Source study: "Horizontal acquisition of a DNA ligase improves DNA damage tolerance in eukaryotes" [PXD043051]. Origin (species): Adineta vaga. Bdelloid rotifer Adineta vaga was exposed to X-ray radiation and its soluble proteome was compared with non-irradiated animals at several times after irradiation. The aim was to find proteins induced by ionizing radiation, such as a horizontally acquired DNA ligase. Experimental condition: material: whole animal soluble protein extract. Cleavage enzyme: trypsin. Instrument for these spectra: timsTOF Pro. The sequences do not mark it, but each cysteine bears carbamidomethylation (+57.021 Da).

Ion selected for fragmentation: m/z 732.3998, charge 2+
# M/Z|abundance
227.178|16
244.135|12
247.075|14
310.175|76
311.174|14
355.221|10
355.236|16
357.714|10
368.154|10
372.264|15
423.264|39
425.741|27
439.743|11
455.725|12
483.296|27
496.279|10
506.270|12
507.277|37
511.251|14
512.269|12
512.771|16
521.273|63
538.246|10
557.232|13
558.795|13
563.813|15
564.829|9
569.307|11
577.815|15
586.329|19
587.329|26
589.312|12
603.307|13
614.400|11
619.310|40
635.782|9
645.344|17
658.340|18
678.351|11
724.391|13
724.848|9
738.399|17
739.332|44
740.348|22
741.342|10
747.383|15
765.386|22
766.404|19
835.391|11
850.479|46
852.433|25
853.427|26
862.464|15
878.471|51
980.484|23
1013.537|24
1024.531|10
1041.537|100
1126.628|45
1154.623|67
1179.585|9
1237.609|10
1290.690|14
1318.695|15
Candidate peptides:
1. RKETYSIYIYK [confident]
Modified residues: none | Molecular formula: C69H106N16O19 | Precursor mass error: +2.1 ppm | Intensity explained: 47% | Cleavages seen: 6 of 10 | Observed mass: 1462.785 Da | Order not fixed by the main ion series: R1-K2, E3-Y5, Y10-K11
Peaks accounted for: 310.175 y2 | 423.264 y3 | 439.743 b7(2+) | 512.269 b8-18(2+) | 521.273 b8(2+) | 569.307 y4-17 | 577.815 b9(2+) | 586.329 y4 | 645.344 y10-18(2+) | 678.351 b5 | 747.383 b6-18 | 765.386 b6 | 850.479 a7 | 878.471 b7 | 1013.537 a8 | 1041.537 b8 | 1126.628 a9 | 1154.623 b9 | 1179.585 y9